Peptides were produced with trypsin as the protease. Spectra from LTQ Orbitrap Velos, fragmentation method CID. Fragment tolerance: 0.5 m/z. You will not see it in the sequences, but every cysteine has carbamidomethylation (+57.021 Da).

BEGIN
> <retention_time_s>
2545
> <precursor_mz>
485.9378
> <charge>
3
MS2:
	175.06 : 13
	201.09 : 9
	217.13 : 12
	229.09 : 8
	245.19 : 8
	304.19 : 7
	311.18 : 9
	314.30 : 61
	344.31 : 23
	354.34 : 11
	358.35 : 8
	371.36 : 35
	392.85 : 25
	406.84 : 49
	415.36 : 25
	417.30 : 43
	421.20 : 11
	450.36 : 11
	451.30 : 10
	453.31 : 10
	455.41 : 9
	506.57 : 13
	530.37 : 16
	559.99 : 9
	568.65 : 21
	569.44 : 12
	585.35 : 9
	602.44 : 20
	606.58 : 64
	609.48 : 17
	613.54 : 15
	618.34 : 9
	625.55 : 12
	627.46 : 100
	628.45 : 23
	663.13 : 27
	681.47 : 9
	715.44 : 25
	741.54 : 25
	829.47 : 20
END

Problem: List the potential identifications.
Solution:
- MIKNDINPLIER - secure

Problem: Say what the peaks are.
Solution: 175.06 y1; 217.13 a2; 245.19 b2; 304.19 y2; 314.30 y5^2; 358.35 b6^2; 371.36 y6^2; 415.36 b7^2; 417.30 y3; 530.37 y4; 585.35 b5-NH3; 602.44 b5; 606.58 y10^2; 627.46 y5; 628.45 y5+i; 663.13 y11^2; 715.44 b6; 741.54 y6; 829.47 b7